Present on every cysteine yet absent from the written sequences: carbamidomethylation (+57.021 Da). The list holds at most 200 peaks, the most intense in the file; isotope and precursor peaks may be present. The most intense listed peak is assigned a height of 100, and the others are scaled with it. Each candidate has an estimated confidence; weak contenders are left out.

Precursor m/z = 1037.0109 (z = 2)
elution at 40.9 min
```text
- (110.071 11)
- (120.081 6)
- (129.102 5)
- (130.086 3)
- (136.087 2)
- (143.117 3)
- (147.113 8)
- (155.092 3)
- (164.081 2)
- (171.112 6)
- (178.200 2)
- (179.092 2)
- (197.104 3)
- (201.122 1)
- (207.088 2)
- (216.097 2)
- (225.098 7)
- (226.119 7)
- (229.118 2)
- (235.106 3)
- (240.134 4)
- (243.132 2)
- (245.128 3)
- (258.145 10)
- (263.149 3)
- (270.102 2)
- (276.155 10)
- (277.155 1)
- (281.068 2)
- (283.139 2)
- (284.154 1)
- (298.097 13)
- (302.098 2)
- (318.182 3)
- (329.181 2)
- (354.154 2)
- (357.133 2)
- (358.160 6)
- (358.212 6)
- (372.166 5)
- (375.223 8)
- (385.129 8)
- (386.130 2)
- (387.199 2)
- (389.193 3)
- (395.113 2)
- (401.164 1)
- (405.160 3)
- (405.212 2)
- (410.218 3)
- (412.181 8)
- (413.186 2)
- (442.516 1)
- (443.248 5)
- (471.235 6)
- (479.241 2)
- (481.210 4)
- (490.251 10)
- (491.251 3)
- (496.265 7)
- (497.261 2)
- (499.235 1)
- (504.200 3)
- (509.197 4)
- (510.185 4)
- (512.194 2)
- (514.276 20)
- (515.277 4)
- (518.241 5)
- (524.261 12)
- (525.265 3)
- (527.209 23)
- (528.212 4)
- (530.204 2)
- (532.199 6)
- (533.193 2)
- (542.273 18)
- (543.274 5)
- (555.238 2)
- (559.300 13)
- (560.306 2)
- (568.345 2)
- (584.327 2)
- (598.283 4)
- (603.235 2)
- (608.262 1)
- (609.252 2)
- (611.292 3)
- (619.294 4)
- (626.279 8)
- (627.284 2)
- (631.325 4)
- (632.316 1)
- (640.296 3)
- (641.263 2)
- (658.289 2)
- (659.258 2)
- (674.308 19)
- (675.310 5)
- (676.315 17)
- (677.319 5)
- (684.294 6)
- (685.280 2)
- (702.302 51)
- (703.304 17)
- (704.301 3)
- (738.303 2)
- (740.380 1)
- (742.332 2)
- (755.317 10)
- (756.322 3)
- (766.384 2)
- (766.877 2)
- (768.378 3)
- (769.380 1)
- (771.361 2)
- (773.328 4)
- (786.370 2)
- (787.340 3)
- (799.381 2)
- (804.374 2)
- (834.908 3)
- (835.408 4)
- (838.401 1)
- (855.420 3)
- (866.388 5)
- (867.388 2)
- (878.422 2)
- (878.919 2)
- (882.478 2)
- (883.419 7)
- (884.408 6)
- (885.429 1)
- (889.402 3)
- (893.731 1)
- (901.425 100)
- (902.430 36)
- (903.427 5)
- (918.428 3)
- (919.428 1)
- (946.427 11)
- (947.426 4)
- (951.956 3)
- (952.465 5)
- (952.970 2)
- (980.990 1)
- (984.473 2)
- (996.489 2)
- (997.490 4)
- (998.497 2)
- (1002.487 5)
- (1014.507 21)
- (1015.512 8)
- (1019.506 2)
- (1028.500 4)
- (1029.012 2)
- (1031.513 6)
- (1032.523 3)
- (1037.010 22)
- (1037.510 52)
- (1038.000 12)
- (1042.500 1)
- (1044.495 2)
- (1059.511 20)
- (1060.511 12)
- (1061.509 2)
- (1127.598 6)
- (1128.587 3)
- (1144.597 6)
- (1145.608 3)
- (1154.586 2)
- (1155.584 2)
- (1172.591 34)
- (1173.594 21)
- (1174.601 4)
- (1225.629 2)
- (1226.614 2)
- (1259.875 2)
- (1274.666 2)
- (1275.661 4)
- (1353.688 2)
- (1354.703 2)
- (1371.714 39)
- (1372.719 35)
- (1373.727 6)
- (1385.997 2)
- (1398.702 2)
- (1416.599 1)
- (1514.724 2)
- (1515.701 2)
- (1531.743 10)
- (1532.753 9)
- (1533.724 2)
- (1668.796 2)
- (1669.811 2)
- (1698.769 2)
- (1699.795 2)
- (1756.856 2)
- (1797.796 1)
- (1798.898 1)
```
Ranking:
1. AVFSHCPFLLPQGEDVEK (99%)
Modified residues: only the fixed ones
Elemental formula: C94H141N23O28S
Precursor error: +1.7 ppm
Explained intensity: 80%
Bonds covered: 16 of 17
Measured neutral mass: 2072.007 Da
Assigned peaks:
y8	901.425
precursor++ 13C	1037.510
b6	702.302
y12	1371.714
y8 13C	902.430
y12 13C	1372.719
b10	1172.591
PQGED internal	527.209
precursor++	1037.010
b10 13C	1173.594
y9	1014.507
b9	1059.511
a5	514.276
a6	674.308
b5	542.273
y6	676.315
b6 13C	703.304
HC internal	298.097
b9 13C	1060.511
b5-H2O	524.261
Imm-H	110.071
b8	946.427
y4	490.251
y2	276.155
y13	1531.743
y2-H2O	258.145
y13 13C	1532.753
y1	147.113
y9 13C	1015.512
SHC internal	385.129
PQGE internal	412.181
y3	375.223
PQGEDV internal	626.279
PQ internal	226.119
y8-H2O	883.419
SH internal	225.098
y12 13C2	1373.727
y8-NH3	884.408
y10	1127.598
Imm-F	120.081
PFL internal	358.212
FSHC internal	532.199
a10	1144.597
a9	1031.513
b2	171.112
b6-H2O	684.294
VFSH internal	471.235
y8 13C2	903.427
FSH internal	372.166
y6 13C	677.319
y16++ 13C	952.465
y1-H2O	129.102
a6 13C	675.310
b5 13C	543.274
CPFL internal	518.241
b8 13C	947.426
y9-NH3	997.490
y14++ 13C	835.408
a5 13C	515.277
PQGED internal 13C	528.212
y5	619.294
b10 13C2	1174.601
precursor-NH3++	1028.500
b5-H2O 13C	525.265
a2	143.117
b3	318.182
a9 13C	1032.523
SH-CO internal	197.104
y1-NH3	130.086
a8	918.428
y16++	951.956
FS internal	235.106
y7-NH3	787.340
b6 13C2	704.301
PF internal	245.128
y4 13C	491.251
CPF internal	405.160
y14++	834.908
a10 13C	1145.608
b4	405.212
y7	804.374
y7-H2O	786.370
y9-NH3 13C	998.497
b9 13C2	1061.509
FSH-H2O internal	354.154
y13++	766.384
HC-CO internal	270.102
PFLLP internal	568.345
GED internal	302.098
y9-H2O	996.489
y13-NH3	1514.724
b10-H2O 13C	1155.584
y15++ 13C	878.919
SHC internal 13C	386.130
y14 13C	1669.811
PQG internal	283.139
VE internal	229.118
b10-H2O	1154.586
PQGE internal 13C	413.186
y11	1274.666
y16++ 13C2	952.970
y14	1668.796
b4-H2O	387.199
y15++	878.422
PQGEDV internal 13C	627.284
SH-H2O internal	207.088
GEDV internal	401.164
a8 13C	919.428
VE-CO internal	201.122

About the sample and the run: Sample details: run type: standard. Tandem mass spectra were obtained by HCD. Material: synthetic peptides.